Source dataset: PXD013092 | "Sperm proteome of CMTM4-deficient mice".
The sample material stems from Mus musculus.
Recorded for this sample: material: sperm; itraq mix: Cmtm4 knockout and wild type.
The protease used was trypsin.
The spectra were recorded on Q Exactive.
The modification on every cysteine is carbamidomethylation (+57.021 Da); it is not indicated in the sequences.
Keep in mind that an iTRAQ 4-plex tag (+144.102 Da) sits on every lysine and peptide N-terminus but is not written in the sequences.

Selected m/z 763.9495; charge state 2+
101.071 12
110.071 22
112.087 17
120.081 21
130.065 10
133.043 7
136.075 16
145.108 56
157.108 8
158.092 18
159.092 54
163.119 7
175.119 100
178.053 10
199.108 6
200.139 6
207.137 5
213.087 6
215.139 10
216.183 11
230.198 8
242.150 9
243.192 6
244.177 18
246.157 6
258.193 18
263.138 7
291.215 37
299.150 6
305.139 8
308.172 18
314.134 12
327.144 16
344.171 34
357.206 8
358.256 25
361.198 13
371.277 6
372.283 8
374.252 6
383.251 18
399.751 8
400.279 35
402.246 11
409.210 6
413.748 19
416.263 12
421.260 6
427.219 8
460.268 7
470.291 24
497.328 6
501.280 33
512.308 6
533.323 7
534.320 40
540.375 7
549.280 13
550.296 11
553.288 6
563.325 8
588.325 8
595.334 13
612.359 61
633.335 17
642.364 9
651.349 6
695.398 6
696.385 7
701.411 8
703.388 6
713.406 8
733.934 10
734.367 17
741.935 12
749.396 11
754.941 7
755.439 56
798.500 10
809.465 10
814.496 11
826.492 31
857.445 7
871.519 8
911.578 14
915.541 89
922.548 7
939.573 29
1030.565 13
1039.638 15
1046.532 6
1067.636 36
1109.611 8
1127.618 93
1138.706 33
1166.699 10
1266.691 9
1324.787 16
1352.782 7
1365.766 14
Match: VRPDTIIQVWR (confidence 0.99)
PTMs: only the fixed ones | Calculated monoisotopic mass: 1525.8851 Da | Protein match: Beta-hexosaminidase subunit alpha (Hexa, P29416) | Position in protein: 382-392 | Organism: Mus musculus
Annotation: 101.071 (imm(Q)), 112.087 (imm(R-NH3)), 145.108 (cleaved tag), 157.108 (y1-H2O), 158.092 (y1-NH3), 159.092 (imm(W)), 175.119 (y1), 213.087 (internal-PD), 215.139 (internal-TI), 216.183 (a1), 242.150 (internal-IQ), 244.177 (b1), 314.134 (internal-PDT), 344.171 (y2-NH3), 357.206 (b5++), 361.198 (y2), 372.283 (a2), 383.251 (b2-NH3), 400.279 (b2), 413.748 (b6++), 427.219 (internal-PDTI), 460.268 (y3), 470.291 (b7++), 497.328 (b3), 534.320 (b8++), 588.325 (y4), 595.334 (b4-NH3), 612.359 (b4), 642.364 (y10++), 695.398 (b5-H2O), 696.385 (b5-NH3), 701.411 (y5), 713.406 (b5), 754.941 (p-H2O++), 755.439 (p-NH3++), 798.500 (a6), 809.465 (b6-NH3), 814.496 (y6), 826.492 (b6), 911.578 (a7), 915.541 (y7), 922.548 (b7-NH3), 939.573 (b7), 1030.565 (y8), 1039.638 (a8), 1067.636 (b8), 1109.611 (y9-H2O), 1127.618 (y9), 1138.706 (a9), 1166.699 (b9), 1266.691 (y10-NH3), 1324.787 (a10), 1352.782 (b10)